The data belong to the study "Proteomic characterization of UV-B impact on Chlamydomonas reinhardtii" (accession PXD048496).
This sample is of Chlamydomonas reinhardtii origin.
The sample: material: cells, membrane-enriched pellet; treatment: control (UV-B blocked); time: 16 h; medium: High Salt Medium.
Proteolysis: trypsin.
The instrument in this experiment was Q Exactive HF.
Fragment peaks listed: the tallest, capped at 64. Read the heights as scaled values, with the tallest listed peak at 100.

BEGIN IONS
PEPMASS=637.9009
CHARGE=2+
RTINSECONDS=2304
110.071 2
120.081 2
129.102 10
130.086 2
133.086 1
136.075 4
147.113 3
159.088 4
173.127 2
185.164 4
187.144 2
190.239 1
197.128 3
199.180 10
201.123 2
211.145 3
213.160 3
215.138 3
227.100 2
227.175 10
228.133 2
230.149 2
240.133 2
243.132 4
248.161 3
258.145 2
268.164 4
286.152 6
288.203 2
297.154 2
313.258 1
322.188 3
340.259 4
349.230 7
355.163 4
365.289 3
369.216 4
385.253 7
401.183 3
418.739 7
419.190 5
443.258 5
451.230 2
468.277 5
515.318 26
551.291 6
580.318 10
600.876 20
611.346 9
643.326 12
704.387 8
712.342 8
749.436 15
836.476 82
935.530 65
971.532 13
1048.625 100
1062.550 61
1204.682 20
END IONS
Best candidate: LIIVSNHLPLR [0.99]
PTMs: none
Elemental formula: C59H103N17O14
Calculated monoisotopic mass: 1273.7870 Da
Intensity explained: 52%
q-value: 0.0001
Taxon: Chlamydomonas reinhardtii
Measured neutral mass: 1273.787 Da
Residues the ladder does not order: N6-L8, L10-R11
Ion assignments: 110.071: immonium H, 185.164: int IV-CO, 199.180: a2, 211.145: int LP, 213.160: int IV, 227.175: b2, 288.203: y2, 340.259: b3, 385.253: y3, 418.739: y7(2+), 468.277: y8(2+), 749.436: y6, 836.476: y7, 935.530: y8, 1048.625: y9